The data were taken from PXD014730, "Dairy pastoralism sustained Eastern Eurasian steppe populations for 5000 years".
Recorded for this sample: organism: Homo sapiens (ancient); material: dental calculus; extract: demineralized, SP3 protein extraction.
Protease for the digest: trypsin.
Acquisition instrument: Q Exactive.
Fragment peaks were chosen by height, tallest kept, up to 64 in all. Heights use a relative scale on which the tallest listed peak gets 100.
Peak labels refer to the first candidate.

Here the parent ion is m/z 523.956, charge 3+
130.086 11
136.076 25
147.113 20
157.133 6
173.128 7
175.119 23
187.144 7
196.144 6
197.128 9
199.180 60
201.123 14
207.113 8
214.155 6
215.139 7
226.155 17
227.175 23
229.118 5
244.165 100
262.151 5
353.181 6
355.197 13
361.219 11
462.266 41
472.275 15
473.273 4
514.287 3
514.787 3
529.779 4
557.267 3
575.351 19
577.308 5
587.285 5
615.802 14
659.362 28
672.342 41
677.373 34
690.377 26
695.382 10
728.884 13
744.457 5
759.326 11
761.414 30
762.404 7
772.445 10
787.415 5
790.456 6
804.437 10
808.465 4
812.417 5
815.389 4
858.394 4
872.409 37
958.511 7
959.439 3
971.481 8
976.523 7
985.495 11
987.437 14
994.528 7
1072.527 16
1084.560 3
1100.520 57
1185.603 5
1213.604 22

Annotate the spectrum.
147.11 -> y1; 244.17 -> y2; 472.28 -> y4; 787.42 -> y7; 529.78 -> y9^2; 587.29 -> y10^2; 615.80 -> y11^2; 672.34 -> y12^2; 728.88 -> y13^2; 227.18 -> b2; 130.09 -> y1-NH3; 226.16 -> y2-H2O; 355.20 -> y3-H2O; 199.18 -> a2

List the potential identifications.
* ILIGDRDVTDVQ[+0.9840]PK: 0.95

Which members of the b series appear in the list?
b2.

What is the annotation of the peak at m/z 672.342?
m/z 672.342, ion y12^2, the last 12 residues (IGDRDVTDVQPK), charge 2+.